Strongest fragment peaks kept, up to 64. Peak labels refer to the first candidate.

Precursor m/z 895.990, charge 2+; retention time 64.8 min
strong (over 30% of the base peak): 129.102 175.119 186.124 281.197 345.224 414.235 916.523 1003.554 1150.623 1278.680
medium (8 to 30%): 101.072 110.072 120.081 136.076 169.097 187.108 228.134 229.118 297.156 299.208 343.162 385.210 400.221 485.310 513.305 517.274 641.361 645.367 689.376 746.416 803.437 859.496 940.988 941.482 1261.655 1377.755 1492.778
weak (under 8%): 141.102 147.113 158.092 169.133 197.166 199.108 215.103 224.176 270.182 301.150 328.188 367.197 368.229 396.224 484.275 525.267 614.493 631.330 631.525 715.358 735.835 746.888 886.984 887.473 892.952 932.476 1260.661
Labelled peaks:
1150.62 → y11
1003.55 → y10
345.22 → y3
1278.68 → y12
186.12 → b2
916.52 → y9
175.12 → y1
414.24 → b4
281.20 → b3-H2O
746.42 → y7
1261.66 → y12-NH3
517.27 → y5
1377.76 → y13
513.31 → b5
299.21 → b3
1492.78 → y14
485.31 → a5
645.37 → y6
101.07 → Imm-Q
169.10 → b2-NH3
229.12 → int(LD)
803.44 → y15++
228.13 → int(VQ)
343.16 → int(DVQ)
641.36 → b6
120.08 → Imm-F
187.11 → int(DV-CO)
689.38 → y13++
859.50 → y8
1260.66 → y12-H2O
746.89 → y14++
631.33 → y12-NH3++
396.22 → b4-H2O
328.19 → int(LDV)
887.47 → prec-NH3++
932.48 → b9
158.09 → y1-NH3
215.10 → int(DV)
301.15 → int(KGD)
886.98 → prec-H2O++
Rank 1: GKLDVQFSGLTKGDAVR
ID confidence: 99%
PTMs: none
Formula: C78H131N23O25
Calculated mass: 1789.9686 Da
Bond coverage: 13 of 16
Organism: Homo sapiens
Order not shown by the fragments: G1-K2, G13-D14, A15-V16

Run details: The sample derives from Homo sapiens. Digest: trypsin. The method of fragmentation was HCD.